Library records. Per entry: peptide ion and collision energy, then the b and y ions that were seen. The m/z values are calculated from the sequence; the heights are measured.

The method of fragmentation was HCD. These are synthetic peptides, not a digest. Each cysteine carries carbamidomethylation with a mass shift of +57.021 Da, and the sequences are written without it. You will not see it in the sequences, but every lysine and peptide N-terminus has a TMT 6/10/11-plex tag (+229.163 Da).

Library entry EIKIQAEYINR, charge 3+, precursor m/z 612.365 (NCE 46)
175.119/999 [y1]
289.162/160 [y2]
359.213/889 [b1]
402.246/110 [y3]
415.281/490 [b3^2+]
471.823/360 [b4^2+]
472.297/340 [b2]
535.852/899 [b5^2+]
565.309/480 [y4]
571.371/509 [b6^2+]
635.892/729 [b7^2+]
682.398/60 [y9^2+]
694.352/110 [y5]
717.424/70 [b8^2+]
738.940/50 [y10^2+]
765.389/220 [y6]
773.966/10 [b9^2+]
829.555/50 [b3]
830.987/40 [b10^2+]
893.448/250 [y7]
942.639/40 [b4]
1006.532/250 [y8]
1070.697/30 [b5]
1141.734/20 [b6]
1270.777/30 [b7]
1363.790/20 [y9]

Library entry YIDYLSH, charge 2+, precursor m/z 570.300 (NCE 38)
156.077/989 [y1]
243.109/420 [y2]
356.193/30 [y3]
393.234/180 [b1]
506.318/120 [b2]
519.256/10 [y4]
621.345/999 [b3]
784.408/500 [b4]
897.492/170 [b5]
984.524/80 [b6]

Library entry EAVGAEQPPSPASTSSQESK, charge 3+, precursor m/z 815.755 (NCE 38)
359.213/170 [b1]
376.276/230 [y1]
430.250/280 [b2]
463.308/480 [y2]
529.318/390 [b3]
586.340/440 [b4]
592.350/270 [y3]
625.825/190 [y10^2+]
657.377/569 [b5]
669.341/30 [y11^2+]
717.867/70 [y12^2+]
720.409/170 [y4]
766.394/779 [y13^2+]
786.419/729 [b6]
807.441/270 [y5]
894.473/270 [y6]
914.478/999 [b7]
995.521/130 [y7]
1082.553/160 [y8]
1153.590/50 [y9]
1195.616/50 [b10]
1250.643/220 [y10]
1337.675/50 [y11]
1434.727/80 [y12]

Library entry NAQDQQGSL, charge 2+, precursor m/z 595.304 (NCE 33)
132.102/240 [y1]
219.134/310 [y2]
276.155/90 [y3]
344.213/180 [b1]
404.214/80 [y4]
415.250/390 [b2]
543.309/999 [b3]
658.336/969 [b4]
786.394/819 [b5]
914.453/430 [b6]
971.474/220 [b7]
1058.506/40 [b8]

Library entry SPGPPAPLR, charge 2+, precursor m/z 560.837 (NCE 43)
175.119/929 [y1]
277.176/40 [y5^2+]
288.203/60 [y2]
317.202/999 [b1]
325.703/140 [y6^2+]
385.256/210 [y3]
402.740/20 [y8^2+]
414.255/20 [b2]
456.293/40 [y4]
471.276/779 [b3]
553.346/170 [y5]
568.329/60 [b4]
650.398/150 [y6]
665.382/40 [b5]
707.420/150 [y7]
736.419/300 [b6]
804.473/609 [y8]

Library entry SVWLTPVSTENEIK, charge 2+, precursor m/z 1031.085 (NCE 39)
317.202/709 [b1]
376.276/659 [y1]
416.271/999 [b2]
489.360/350 [y2]
602.350/909 [b3]
618.402/110 [y3]
623.348/20 [y9^2+]
715.434/619 [b4]
732.445/190 [y4]
816.482/430 [b5]
861.488/70 [y5]
962.536/70 [y6]
1012.603/50 [b7]
1049.568/170 [y7]
1099.635/20 [b8]
1148.636/30 [y8]
1200.683/10 [b9]
1245.689/390 [y9]
1329.725/30 [b10]
1346.736/120 [y10]
1443.768/10 [b11]
1459.821/50 [y11]
1572.811/10 [b12]
1645.900/20 [y12]

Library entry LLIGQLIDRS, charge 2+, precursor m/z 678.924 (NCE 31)
262.151/999 [y2]
343.254/639 [b1]
377.178/70 [y3]
456.338/519 [b2]
490.262/40 [y4]
569.422/410 [b3]
603.346/50 [y5]
626.403/519 [b9^2+]
731.405/30 [y6]
754.502/250 [b5]
788.426/310 [y7]
867.586/190 [b6]
901.510/250 [y8]
980.671/80 [b7]
1014.594/350 [y9]
1095.698/280 [b8]

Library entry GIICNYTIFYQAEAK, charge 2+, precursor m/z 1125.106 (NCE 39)
287.192/519 [b1]
376.276/799 [y1]
400.276/999 [b2]
447.313/569 [y2]
513.360/450 [b3]
576.355/230 [y3]
647.393/380 [y4]
673.390/270 [b4]
775.451/220 [y5]
787.433/490 [b5]
938.514/150 [y6]
950.497/250 [b6]
1051.544/330 [b7]
1085.583/240 [y7]
1164.628/140 [b8]
1299.715/70 [y9]
1311.697/120 [b9]
1474.760/60 [b10]

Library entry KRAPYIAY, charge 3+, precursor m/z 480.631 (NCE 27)
182.081/960 [y1]
253.118/510 [y2]
372.268/39 [b2^2+]
407.787/78 [b3^2+]
537.845/470 [b5^2+]
594.387/901 [b6^2+]
629.905/999 [b7^2+]